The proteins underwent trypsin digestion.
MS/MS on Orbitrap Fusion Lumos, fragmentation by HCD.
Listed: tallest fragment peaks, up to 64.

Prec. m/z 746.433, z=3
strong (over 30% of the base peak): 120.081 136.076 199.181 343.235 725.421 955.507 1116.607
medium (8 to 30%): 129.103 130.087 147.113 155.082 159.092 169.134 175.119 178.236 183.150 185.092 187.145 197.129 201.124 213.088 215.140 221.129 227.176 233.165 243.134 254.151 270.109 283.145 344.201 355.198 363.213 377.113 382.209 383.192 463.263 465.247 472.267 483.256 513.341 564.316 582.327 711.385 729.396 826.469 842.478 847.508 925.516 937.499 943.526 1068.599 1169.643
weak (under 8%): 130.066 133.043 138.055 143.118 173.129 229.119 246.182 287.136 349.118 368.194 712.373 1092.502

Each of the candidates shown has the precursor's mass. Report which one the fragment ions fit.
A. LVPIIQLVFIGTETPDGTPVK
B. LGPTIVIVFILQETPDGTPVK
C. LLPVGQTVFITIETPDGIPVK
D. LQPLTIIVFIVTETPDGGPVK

The peptide is LLPVGQTVFITIETPDGIPVK (C). How many b and y ions does each candidate match? 3 for A, 3 for B, 11 for C and 3 for D.

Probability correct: 99%
Interpreted peaks: 147.113 [y1] | 246.182 [y2] | 343.235 [y3] | 513.341 [y5] | 725.421 [y7] | 363.213 [y7(2+)] | 826.469 [y8] | 955.507 [y9] | 1068.599 [y10] | 1169.643 [y11] | 227.176 [b2] | 129.103 [y1-H2O] | 130.087 [y1-NH3] | 937.499 [y9-H2O] | 199.181 [a2] | 254.151 [int(PVG)] | 270.109 [int(PDG)] | 287.136 [int(GQT)] | 382.209 [int(PVGQ)] | 383.192 [int(PDGI)] | 483.256 [int(PVGQT)] | 582.327 [int(PVGQTV)] | 120.081 [immonium F]